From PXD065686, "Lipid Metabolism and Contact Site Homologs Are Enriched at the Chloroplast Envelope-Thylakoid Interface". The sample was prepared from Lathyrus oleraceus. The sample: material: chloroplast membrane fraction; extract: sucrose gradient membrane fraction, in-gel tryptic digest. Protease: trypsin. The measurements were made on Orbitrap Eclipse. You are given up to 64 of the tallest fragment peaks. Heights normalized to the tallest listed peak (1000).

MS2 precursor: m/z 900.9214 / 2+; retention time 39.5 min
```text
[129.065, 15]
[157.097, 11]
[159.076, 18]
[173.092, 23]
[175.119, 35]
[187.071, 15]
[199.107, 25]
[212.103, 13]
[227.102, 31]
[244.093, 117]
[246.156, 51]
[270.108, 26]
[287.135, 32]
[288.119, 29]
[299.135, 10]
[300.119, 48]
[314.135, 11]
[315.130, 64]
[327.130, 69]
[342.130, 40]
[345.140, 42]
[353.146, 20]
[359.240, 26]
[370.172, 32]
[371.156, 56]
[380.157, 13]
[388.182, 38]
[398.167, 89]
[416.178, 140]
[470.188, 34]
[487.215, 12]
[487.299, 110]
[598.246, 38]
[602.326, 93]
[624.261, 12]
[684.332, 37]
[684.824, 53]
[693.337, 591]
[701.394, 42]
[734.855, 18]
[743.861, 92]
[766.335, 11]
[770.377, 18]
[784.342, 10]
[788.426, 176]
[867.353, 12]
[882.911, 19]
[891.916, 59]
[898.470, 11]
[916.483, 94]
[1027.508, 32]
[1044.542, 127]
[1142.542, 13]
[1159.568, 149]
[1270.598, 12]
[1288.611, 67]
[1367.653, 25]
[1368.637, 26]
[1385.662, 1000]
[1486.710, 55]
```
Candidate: GADATPEDQQSVDQIAR
Conf.: 0.99
Modified residues: none; Chemical formula: C72H117N23O31; Calculated monoisotopic mass: 1799.8286 Da; Precursor error: -0.2 ppm; Share of listed intensity explained: 91%; Backbone bonds with an ion: 15 of 16; Source protein: Plastid-lipid-associated protein 4 (KIW84_015819, A0A9D5BRU4); Position in protein: 91-107; Neutral mass: 1799.828 Da
Ion assignments:
175.12	y1
246.16	y2
359.24	y3
487.30	y4
602.33	y5
701.39	y6
788.43	y7
916.48	y8
1044.54	y9
1159.57	y10
1288.61	y11
1385.66	y12
693.34	y12^2
1486.71	y13
743.86	y13^2
129.07	b2
244.09	b3
315.13	b4
416.18	b5
898.47	y8-18
1027.51	y9-17
1142.54	y10-17
1270.60	y11-18
1367.65	y12-18
1368.64	y12-17
684.33	y12-18^2
684.82	y12-17^2
734.86	y13-18^2
770.38	y14-18^2
398.17	b5-18
624.26	b7-18
867.35	b9-18
287.14	a4
388.18	a5
891.92	p-18^2
159.08	int(AD-28)
173.09	int(AT)
187.07	int(AD)
199.11	int(TP)
227.10	int(PE)
270.11	int(DAT-18)
288.12	int(DAT)
342.13	int(PED)
470.19	int(PEDQ)
598.25	int(PEDQQ)